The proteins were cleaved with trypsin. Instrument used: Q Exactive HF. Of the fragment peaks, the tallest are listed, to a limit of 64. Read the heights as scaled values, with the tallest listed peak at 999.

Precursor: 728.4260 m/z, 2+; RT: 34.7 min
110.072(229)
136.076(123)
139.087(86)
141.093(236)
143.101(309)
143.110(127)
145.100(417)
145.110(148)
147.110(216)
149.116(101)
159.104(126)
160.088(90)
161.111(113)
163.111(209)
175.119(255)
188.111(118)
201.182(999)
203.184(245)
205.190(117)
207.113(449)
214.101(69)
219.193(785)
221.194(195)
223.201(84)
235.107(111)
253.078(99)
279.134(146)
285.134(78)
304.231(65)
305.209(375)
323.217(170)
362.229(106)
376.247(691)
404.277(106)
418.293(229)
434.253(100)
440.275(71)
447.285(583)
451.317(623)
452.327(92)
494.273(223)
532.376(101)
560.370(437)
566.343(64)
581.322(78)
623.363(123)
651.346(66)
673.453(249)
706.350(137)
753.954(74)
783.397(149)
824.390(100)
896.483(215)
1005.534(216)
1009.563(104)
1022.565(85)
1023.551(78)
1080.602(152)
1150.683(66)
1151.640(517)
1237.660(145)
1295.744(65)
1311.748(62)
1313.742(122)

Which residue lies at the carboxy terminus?
K, lysine.

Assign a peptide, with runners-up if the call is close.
{"(+304.21)-AAILC(+57.02)GDK(+304.21)": "very strong, 99%"}

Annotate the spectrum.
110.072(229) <unknown>
136.076(123) <unknown>
139.087(86) <unknown>
141.093(236) <unknown>
143.101(309) <unknown>
143.110(127) <unknown>
145.100(417) <unknown>
145.110(148) <unknown>
147.110(216) <unknown>
149.116(101) <unknown>
159.104(126) <unknown>
160.088(90) <unknown>
161.111(113) <unknown>
163.111(209) <unknown>
175.119(255) <unknown>
188.111(118) <unknown>
201.182(999) <unknown>
203.184(245) <unknown>
205.190(117) <unknown>
207.113(449) <unknown>
214.101(69) <unknown>
219.193(785) <unknown>
221.194(195) <unknown>
223.201(84) <unknown>
235.107(111) <unknown>
253.078(99) <unknown>
279.134(146) <unknown>
285.134(78) <unknown>
304.231(65) <unknown>
305.209(375) <cleaved tag>
323.217(170) <unknown>
362.229(106) <unknown>
376.247(691) <b1>
404.277(106) <unknown>
418.293(229) <unknown>
434.253(100) <unknown>
440.275(71) <unknown>
447.285(583) <b2>
451.317(623) <y1>
452.327(92) <unknown>
494.273(223) <unknown>
532.376(101) <a3>
560.370(437) <b3>
566.343(64) <y2>
581.322(78) <unknown>
623.363(123) <y3>
651.346(66) <unknown>
673.453(249) <b4>
706.350(137) <unknown>
753.954(74) <unknown>
783.397(149) <y4>
824.390(100) <unknown>
896.483(215) <y5>
1005.534(216) <b7>
1009.563(104) <y6>
1022.565(85) <unknown>
1023.551(78) <unknown>
1080.602(152) <y7>
1150.683(66) <unknown>
1151.640(517) <unknown>
1237.660(145) <unknown>
1295.744(65) <unknown>
1311.748(62) <unknown>
1313.742(122) <unknown>

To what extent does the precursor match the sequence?
Compared with the calculated m/z (728.4261), the error amounts to -0.1 ppm.

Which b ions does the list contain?
b1, b2, b3, b4 and b7.

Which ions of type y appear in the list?
y1, y2, y3, y4, y5, y6 and y7.